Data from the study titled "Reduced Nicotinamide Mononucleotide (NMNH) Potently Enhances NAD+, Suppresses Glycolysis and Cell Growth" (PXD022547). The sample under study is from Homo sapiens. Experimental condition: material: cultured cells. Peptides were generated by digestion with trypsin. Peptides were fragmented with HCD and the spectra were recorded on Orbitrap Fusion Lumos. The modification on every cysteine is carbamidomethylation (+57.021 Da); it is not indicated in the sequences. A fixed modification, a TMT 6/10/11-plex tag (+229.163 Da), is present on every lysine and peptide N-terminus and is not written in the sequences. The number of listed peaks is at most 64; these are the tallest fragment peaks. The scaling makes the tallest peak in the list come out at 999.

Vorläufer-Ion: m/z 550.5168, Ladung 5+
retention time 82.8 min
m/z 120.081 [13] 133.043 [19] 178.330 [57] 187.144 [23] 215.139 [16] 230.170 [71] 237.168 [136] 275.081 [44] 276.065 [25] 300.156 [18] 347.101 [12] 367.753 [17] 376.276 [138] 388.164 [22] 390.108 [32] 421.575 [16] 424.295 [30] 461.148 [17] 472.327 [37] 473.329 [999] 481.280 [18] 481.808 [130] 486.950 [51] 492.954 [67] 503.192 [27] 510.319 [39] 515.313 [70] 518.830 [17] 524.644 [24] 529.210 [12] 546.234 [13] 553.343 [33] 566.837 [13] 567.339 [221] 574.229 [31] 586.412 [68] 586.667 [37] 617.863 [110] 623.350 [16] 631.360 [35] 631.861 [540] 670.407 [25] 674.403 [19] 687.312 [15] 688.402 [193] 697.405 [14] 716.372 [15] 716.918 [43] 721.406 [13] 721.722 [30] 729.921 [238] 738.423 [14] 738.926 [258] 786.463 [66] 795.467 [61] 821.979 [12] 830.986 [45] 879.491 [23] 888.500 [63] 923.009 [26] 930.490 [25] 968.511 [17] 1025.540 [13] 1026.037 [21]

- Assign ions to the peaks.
  376.276 = y(1) +K, 473.329 = y(2) +P, 237.168 = y(2)^2, 586.412 = y(3) +L, 367.753 = b(2)^2 +KF, 424.295 = b(3)^2 +L, 481.808 = b(4)^2 +D, 510.319 = b(5)^2 +G, 567.339 = b(6)^2 +N, 631.861 = b(7)^2 +E, 688.402 = b(8)^2 +L, 738.926 = b(9)^2 +T, 795.467 = b(10)^2 +L, 830.986 = b(11)^2 +A, 888.500 = b(12)^2 +D, 968.511 = b(13)^2 +C, 1025.540 = b(14)^2 +N, 623.350 = b(7)-17^2, 729.921 = b(9)-18^2, 786.463 = b(10)-18^2, 821.979 = b(11)-18^2, 879.491 = b(12)-18^2, 187.144 = internal LT-28, 215.139 = internal LT, 275.081 = internal CN, 276.065 = internal DC, 300.156 = internal LAD, 347.101 = internal ADC, 388.164 = internal CNL, 390.108 = internal DCN, 461.148 = internal ADCN, 503.192 = internal DCNL, 120.081 = imm. F, 133.043 = imm. C(cam), 230.170 = tag ion, 1026.037 = b(14)^2 13C

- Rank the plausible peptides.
  KFLDGNELTLADCNLLPK [confident]